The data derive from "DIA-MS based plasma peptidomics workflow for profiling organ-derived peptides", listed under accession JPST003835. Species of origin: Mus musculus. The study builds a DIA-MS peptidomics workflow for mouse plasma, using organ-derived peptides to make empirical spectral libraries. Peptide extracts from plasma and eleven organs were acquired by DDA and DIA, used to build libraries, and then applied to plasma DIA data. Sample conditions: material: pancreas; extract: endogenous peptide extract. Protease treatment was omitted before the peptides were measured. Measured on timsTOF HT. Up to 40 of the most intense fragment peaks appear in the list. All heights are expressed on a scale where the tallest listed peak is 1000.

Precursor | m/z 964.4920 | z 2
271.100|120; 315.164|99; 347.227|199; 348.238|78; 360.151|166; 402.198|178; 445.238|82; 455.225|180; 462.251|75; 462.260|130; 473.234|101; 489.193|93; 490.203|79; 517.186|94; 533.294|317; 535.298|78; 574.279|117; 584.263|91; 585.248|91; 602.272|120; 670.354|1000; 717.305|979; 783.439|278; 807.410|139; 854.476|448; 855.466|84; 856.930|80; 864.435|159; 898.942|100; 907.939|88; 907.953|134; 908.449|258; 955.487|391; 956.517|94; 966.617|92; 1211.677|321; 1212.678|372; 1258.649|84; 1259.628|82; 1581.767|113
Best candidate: ISNSAEDPFIAIHADSKL (confidence 0.99)
PTMs: none
Calculated mass: 1926.9687 Da
Precursor error: +0.4 ppm
Intensity explained: 84%
Bonds covered: 14 of 17
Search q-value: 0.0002
Peak assignments:
mz,ion
315.16,b3
347.23,y3
360.15,int(SNSA)
402.20,b4
445.24,y4-NH3
455.23,b5-H2O
462.26,y4
473.23,b5
533.29,y5
584.26,b6-H2O
585.25,b6-NH3
602.27,b6
670.35,y6
717.31,b7
783.44,y7
807.41,y15²⁺
854.48,y8
864.44,y16²⁺
898.94,b17²⁺
907.95,y17²⁺
908.45,y17²⁺+i
955.49,p-H2O²⁺
1211.68,y11
1212.68,y11+i
1258.65,b12
1581.77,b15